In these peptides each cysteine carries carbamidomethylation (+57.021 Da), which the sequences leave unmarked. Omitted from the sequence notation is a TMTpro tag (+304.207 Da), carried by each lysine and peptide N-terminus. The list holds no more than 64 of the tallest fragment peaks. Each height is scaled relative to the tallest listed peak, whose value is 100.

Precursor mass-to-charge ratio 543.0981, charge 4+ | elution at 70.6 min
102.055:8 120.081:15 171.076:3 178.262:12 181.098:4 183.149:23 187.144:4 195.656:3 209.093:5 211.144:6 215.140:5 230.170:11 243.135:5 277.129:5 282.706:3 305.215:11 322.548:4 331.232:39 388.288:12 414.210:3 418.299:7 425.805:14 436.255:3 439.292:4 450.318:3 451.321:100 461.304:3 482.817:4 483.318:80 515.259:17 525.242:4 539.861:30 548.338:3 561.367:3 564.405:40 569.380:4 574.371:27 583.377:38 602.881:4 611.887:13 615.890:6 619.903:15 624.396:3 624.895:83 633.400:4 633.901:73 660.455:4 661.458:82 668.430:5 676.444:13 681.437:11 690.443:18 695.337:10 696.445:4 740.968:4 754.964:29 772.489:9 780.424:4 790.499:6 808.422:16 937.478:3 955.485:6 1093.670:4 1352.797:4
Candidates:
- IKDLSTIEPLK: 70%
- LKDISTLEPLK: 25%
Mass alone cannot separate the I and L versions.
Measured neutral mass: 2168.363 Da
Peak labels for the first candidate: immonium E 102.055 | int(PL-CO) 183.149 | int(TI-CO) 187.144 | int(PL) 211.144 | int(TI) 215.140 | int(IE) 243.135 | y2²⁺ 282.706 | intact tag 305.215 | y3²⁺ 331.232 | b1 418.299 | b2²⁺ 425.805 | y1 451.321 | b3²⁺ 483.318 | b4²⁺ 539.861 | int(KD) 548.338 | y2 564.405 | b5-H2O²⁺ 574.371 | b5²⁺ 583.377 | y8²⁺ 602.881 | b6-H2O²⁺ 624.895 | b6²⁺ 633.901 | y3 661.458 | b7-H2O²⁺ 681.437 | b7²⁺ 690.443 | b8²⁺ 754.964 | y4-H2O 772.489 | y4 790.499

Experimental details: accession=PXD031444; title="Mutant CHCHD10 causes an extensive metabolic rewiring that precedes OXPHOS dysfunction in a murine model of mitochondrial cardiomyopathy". Sample source (organism): Mus musculus. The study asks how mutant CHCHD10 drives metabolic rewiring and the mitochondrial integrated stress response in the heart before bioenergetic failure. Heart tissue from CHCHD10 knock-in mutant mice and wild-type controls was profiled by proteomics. Sample conditions: material: heart. The digestion used trypsin. How were the spectra acquired? On Orbitrap Fusion Lumos, using HCD.